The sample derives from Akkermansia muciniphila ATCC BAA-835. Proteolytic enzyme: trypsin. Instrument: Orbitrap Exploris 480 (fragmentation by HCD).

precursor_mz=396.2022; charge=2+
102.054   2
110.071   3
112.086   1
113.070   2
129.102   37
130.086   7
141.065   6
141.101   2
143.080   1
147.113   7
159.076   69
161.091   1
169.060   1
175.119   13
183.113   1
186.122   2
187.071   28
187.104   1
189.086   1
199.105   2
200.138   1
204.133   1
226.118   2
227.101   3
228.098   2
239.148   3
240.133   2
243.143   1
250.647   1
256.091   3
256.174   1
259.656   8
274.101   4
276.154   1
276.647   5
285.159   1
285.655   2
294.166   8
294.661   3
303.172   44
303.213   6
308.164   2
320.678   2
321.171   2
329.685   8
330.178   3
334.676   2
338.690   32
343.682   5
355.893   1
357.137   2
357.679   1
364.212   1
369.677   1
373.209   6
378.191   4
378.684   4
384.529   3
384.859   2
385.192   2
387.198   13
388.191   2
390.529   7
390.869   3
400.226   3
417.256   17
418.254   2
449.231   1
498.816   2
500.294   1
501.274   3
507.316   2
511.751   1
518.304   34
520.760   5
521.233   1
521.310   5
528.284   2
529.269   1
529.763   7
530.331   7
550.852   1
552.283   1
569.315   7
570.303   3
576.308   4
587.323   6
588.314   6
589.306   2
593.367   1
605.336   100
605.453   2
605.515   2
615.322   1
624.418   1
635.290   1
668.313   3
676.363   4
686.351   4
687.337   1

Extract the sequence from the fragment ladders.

The precursor at m/z 396.2022, charge 2+, has a neutral mass of 790.390 Da.

y series, C-terminal residue first, counted from water plus a proton (19.018):
y1 175.119: +156.101 = R
y2 303.213: +128.094 = K
y3 417.256: +114.043 = N
y4 518.304: +101.048 = T
y5 605.336: +87.032 = S
Beyond the last y ion, up to the whole peptide (MH+): 186.06 = a gap that fits W, or A + D, or E + G (order open)

Beginning at a proton (1.007), read the b ions from the N-terminus:
b? 187.071: +186.064 = a gap that fits W, or A + D, or E + G (order open)
b? 274.101: +87.030 = S

Putting the steps together: [186.064]STNKR. This is not a full sequence.

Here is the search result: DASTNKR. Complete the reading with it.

186.064: DA, 186.064 by calculation
The peptide's calculated mass is 790.393 Da.

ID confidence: 0.90
Peak assignments: 112.09 immonium R-NH3 | 159.08 a2+ | 161.09 internal ST-CO | 169.06 b2-H2O+ | 175.12 y1+ | 187.07 b2+ | 189.09 internal ST | 243.14 internal NK | 250.65 y4-H2O++ | 256.09 b3-H2O+ | 259.66 y4++ | 274.10 b3+ | 294.17 y5-H2O++ | 294.66 y5-NH3++ | 303.17 y5++ | 303.21 y2+ | 329.69 y6-H2O++ | 330.18 y6-NH3++ | 338.69 y6++ | 357.14 b4-H2O+ | 387.20 p-H2O++ | 400.23 y3-NH3+ | 417.26 y3+ | 500.29 y4-H2O+ | 501.27 y4-NH3+ | 518.30 y4+ | 587.32 y5-H2O+ | 588.31 y5-NH3+ | 605.34 y5+